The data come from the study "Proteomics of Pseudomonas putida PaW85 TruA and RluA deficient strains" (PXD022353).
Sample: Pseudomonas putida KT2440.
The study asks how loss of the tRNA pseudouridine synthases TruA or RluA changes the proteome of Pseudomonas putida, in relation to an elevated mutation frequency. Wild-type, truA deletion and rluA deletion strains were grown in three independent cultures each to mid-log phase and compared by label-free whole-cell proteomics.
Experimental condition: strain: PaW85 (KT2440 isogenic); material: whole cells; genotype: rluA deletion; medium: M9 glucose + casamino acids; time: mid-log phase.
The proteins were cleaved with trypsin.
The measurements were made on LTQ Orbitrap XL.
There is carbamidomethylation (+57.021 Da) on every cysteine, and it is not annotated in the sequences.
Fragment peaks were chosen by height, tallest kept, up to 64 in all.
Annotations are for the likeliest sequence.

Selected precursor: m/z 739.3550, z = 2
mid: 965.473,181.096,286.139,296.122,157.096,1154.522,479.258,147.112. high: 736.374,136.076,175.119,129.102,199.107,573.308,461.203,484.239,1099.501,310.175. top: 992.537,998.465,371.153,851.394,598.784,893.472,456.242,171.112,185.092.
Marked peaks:
y1	175.119
y5	573.308
y6	736.374
y7	851.394
y8	998.465
y9	1099.501
y10(2+)	598.784
internal PTFD	461.203
imm. Y	136.076
Candidate: (-17.03)-QGIPTFDYGNNIR, 99%
Formula: C66H96N18O21
Calculated mass: 1476.6997 Da
Mass error: -2.9 ppm
Matched intensity: 41%
Backbone bonds with an ion: 7 of 12
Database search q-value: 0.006
Protein's organism: Pseudomonas putida
Measured neutral mass: 1476.695 Da
Stretches of unproven order: Q1-I3, G9-I12